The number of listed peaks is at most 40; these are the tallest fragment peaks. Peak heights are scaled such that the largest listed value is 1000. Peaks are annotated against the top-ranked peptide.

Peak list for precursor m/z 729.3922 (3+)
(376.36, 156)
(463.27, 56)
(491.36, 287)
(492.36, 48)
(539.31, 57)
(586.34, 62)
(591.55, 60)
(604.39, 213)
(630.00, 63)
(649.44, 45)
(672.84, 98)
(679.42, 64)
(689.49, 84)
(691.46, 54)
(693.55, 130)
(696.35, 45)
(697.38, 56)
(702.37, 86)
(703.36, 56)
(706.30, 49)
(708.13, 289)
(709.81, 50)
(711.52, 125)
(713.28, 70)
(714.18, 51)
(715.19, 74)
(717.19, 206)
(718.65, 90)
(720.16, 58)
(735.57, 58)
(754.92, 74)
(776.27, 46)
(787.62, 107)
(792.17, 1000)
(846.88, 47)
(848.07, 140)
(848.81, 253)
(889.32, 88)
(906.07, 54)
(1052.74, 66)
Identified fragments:
| m/z | ion |
|---|---|
| 376.36 | y1 |
| 491.36 | y2 |
| 604.39 | y3 |
| 649.44 | y8²⁺ |
| 776.27 | b5 |
| 889.32 | b6 |
| 1052.74 | b7 |
| 591.55 | b8²⁺ |
| 735.57 | b10²⁺ |
| 792.17 | b11²⁺ |
| 848.81 | b12²⁺ |
| 906.07 | b13²⁺ |
| 586.34 | y3-H2O |
| 492.36 | y2 13C |
Proposed peptides:
1. [TMT6plex]-VTAM[Oxidation]QLYEC[Carbamidomethyl]QLIDK[TMT6plex] | very strong, 99%
Chemical formula: C90[13C]8H162N20[15N]2O29S2
Mass error: +0.9 ppm
Stretches of unproven order: V1-Q5, C9-Q10

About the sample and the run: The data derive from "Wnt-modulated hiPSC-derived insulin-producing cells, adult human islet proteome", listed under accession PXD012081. This one is from Homo sapiens. Experimental condition: run type: fraction series; material: hiPSC-derived pancreatic endocrine cells and adult pancreatic islets (mixed in TMT pool); extract: basic pH reversed-phase peptide fraction. Proteolysis: trypsin. The measurements used Orbitrap Fusion as the mass spectrometer and CID for fragmentation. MS2 resolution: low (0.5 m/z tolerance).